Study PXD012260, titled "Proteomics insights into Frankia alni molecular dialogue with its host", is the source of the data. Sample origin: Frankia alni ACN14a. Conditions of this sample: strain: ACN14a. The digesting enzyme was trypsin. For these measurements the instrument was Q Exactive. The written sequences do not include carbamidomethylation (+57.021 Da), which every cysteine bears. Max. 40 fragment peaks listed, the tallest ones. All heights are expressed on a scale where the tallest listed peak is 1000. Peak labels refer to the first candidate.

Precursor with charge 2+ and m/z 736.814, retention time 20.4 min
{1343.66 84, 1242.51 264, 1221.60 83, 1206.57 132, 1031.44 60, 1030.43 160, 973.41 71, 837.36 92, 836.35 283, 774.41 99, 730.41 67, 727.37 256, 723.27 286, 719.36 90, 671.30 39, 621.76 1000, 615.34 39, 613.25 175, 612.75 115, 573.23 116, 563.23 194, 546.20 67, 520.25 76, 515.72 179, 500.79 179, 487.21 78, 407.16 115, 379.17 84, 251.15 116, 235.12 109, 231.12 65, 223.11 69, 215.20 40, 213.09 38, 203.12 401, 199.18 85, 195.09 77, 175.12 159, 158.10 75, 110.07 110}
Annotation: y1 +R at 175.12, y5 at 563.23, y6 +C at 723.27, y7 +L at 836.35, y8 +H at 973.41, y8^2 at 487.21, y9 +G at 1030.43, y9^2 at 515.72, y10^2 +D at 573.23, y11 +P at 1242.51, y11^2 at 621.76, y12^2 +V at 671.30, b2 +MV at 231.12, y5-17 at 546.20, y11-18^2 at 612.75, y11-17^2 at 613.25, a2 at 203.12, internal-GH at 195.09, internal-PD at 213.09, internal-HL at 251.15, internal-PDGHL at 520.25, imm(H) at 110.07
Hits:
  MVPDGHLCGCGNR [confident, 99%]
Chemical formula: C57H93N21O19S3
Calculated monoisotopic mass: 1471.6119 Da
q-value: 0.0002
Source protein: Glucokinase (FRAAL5091, Q0RFL1)
Neutral mass: 1471.613 Da
Order not shown by the fragments: G9-N12